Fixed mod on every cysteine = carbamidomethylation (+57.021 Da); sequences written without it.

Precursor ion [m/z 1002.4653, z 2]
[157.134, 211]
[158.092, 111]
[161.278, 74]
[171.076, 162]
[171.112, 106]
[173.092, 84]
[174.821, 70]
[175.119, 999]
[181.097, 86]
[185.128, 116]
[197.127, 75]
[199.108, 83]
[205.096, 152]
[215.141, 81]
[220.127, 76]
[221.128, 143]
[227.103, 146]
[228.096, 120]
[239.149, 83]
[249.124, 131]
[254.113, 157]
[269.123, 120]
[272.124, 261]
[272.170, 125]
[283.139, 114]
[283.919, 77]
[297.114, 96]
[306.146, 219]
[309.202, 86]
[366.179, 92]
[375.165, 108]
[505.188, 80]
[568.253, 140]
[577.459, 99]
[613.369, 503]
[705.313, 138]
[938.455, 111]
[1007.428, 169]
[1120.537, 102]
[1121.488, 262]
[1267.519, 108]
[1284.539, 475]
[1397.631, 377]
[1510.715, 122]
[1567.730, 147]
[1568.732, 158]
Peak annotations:
175.119  y1
568.253  y4
705.313  y5
1007.428  y8
1121.488  y9
1284.539  y10
1397.631  y11
1510.715  y12
1567.730  y13
158.092  y1-NH3
1267.519  y10-NH3
171.076  b2-H2O
272.124  b3-H2O
171.112  internal GL
205.096  internal FG
221.128  internal TF-CO
249.124  internal TF
306.146  internal TFG
1568.732  y13 isotope
Candidate peptides: {"TSTFGLLYNNSTHFMDR": "99%"}
Modified residues: none
Chemical formula: C88H130N24O28S
Monoisotopic mass: 2002.9207 Da
Precursor mass error: -2.3 ppm
Observed mass: 2002.916 Da
Order not shown by the fragments: T1-F4, N10-T12, F14-D16

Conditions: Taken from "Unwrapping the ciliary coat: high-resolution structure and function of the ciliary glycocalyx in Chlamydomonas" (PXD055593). The sample analysed here came from Chlamydomonas reinhardtii. Isolated cilia lysed in Tris/SDS buffer with sonication, 60 µg protein digested with trypsin and desalted; nano-LC on a 50 cm C18 column, Q Exactive HF, in-source collision-induced dissociation MS/MS for N-glycopeptide identification. Experimental condition: strain: M32; genotype: wild type; material: isolated cilia. Digest: trypsin. Note that the data were acquired on Q Exactive HF with HCD fragmentation.